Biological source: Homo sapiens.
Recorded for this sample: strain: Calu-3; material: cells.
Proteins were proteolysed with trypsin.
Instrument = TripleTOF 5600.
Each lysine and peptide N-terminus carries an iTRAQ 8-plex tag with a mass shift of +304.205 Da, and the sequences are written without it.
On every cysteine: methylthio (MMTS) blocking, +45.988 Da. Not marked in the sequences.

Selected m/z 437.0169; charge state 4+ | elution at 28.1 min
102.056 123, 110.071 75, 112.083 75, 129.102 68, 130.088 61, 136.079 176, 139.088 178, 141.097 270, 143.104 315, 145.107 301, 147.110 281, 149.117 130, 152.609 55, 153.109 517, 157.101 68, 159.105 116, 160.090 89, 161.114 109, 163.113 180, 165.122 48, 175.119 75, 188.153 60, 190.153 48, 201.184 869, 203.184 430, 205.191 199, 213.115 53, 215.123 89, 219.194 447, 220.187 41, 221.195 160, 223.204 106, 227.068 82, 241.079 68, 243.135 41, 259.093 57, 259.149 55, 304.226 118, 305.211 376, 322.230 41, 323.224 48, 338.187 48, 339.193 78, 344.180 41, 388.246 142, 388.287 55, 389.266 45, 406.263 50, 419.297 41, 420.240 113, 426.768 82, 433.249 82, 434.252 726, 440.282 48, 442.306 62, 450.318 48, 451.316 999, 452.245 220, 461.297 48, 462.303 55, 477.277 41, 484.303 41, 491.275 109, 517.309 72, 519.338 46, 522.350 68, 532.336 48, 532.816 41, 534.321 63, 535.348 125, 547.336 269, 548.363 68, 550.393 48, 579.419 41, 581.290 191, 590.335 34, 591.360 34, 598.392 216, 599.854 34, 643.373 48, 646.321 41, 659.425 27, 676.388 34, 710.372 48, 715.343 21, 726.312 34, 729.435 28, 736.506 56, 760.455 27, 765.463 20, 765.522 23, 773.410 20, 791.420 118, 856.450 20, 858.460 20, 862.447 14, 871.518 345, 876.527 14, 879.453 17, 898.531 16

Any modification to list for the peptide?
Nope.

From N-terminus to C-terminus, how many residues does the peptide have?
It has 7 residues.

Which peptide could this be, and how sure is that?
ELEDAKK - 99%

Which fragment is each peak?
451.316 (y1); 434.252 (b1); 305.211 (intact tag); 547.336 (b2); 535.348 (y4 2+); 102.056 (immonium E); 791.420 (b4); 442.306 (y2 2+); 406.263 (a1); 519.338 (a2); 591.360 (y5-NH3 2+); 676.388 (b3); 773.410 (b4-H2O); 862.447 (b5)

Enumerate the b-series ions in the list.
b1, b2, b3, b4 and b5.